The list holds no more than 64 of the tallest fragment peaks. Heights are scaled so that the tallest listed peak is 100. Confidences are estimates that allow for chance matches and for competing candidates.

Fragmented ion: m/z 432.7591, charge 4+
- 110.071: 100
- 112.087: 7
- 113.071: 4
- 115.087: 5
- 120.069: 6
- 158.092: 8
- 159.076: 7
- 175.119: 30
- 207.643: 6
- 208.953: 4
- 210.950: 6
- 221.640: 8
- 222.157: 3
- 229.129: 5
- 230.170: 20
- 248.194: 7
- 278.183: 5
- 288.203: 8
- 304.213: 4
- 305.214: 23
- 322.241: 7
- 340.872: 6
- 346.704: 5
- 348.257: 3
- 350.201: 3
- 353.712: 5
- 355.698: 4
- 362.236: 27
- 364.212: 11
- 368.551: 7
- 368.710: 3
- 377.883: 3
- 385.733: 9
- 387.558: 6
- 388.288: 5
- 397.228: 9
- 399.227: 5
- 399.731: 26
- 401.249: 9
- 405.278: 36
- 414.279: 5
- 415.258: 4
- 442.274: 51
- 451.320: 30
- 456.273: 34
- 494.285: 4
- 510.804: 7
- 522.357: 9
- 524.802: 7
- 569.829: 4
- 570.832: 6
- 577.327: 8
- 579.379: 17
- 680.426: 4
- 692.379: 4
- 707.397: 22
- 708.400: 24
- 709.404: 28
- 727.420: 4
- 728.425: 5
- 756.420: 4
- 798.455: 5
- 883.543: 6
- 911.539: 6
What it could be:
#1 (+304.21)-RHEAIHTGAK(+304.21) (high)
PTMs: a TMTpro tag on the N-terminus and a TMTpro tag on K10
Molecular formula: C63[13C]14H128N20[15N]4O20
Calculated monoisotopic mass: 1727.0088 Da
Precursor mass error: -0.9 ppm
Bond coverage: 7 of 9
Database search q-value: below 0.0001
Protein: Myc-associated zinc finger protein (MAZ, P56270)
Protein positions: 207-216
Protein's organism: Homo sapiens
Residues the ladder does not order: R1-E3
Peak annotations: {"110.071": "immonium H", "112.087": "immonium R-NH3", "305.214": "tag ion", "350.201": "b6(3+)", "355.698": "b3-NH3(2+)", "364.212": "b3(2+)", "399.731": "b4(2+)", "451.320": "y1", "456.273": "b5(2+)", "522.357": "y2", "524.802": "b6(2+)", "579.379": "y3", "680.426": "y4", "709.404": "b3-H2O", "727.420": "b3", "798.455": "b4", "883.543": "a5", "911.539": "b5"}

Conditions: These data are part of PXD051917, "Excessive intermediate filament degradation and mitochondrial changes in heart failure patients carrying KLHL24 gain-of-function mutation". Species sampled: Homo sapiens. Enzyme used for proteolysis: trypsin. Tandem mass spectra were obtained on Orbitrap Exploris 480 by means of HCD fragmentation.